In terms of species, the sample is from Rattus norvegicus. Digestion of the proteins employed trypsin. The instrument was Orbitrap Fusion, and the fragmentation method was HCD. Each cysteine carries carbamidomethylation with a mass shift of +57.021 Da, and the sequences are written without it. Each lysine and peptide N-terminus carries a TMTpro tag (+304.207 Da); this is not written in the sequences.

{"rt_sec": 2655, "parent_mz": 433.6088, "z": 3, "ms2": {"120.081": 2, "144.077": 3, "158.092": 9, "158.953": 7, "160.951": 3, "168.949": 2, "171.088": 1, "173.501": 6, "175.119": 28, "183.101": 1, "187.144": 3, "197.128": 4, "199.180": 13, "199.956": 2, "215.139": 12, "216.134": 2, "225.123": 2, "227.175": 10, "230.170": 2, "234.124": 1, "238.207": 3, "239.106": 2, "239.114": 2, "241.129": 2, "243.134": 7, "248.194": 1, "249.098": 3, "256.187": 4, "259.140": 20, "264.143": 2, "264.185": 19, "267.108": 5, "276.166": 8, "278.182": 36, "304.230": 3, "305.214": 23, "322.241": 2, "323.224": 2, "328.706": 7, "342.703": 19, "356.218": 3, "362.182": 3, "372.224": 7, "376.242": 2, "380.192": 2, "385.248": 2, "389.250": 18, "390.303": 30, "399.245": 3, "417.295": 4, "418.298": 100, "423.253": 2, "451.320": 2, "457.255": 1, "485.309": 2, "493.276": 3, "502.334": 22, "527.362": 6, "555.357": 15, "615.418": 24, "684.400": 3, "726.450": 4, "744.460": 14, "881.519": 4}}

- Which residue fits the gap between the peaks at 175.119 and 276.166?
  The two peaks differ by 101.047; this matches threonine (T), residue mass 101.048.

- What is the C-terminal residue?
  The residue is arginine (R).

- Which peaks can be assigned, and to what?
  158.092  y1-NH3
175.119  y1
187.144  int(IT-CO)
197.128  int(IT-H2O)
199.180  int(LI-CO)
215.139  int(IT)
225.123  int(EL-H2O)
227.175  int(LI)
239.114  int(HE-CO)
243.134  int(EL)
249.098  int(HE-H2O)
259.140  y2-NH3
267.108  int(HE)
276.166  y2
278.182  b2²⁺
305.214  whole tag
342.703  b3²⁺
356.218  int(ELI)
362.182  int(HEL-H2O)
372.224  y3-NH3
380.192  int(HEL)
389.250  y3
390.303  a1
399.245  b4²⁺
418.298  b1
485.309  y4-NH3
493.276  int(HELI)
502.334  y4
527.362  a2
555.357  b2
615.418  y5
684.400  b3
726.450  y6-H2O
744.460  y6
881.519  y7

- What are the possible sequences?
  LHELIITR (high)

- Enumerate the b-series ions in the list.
  b1, b2, b3 and b4.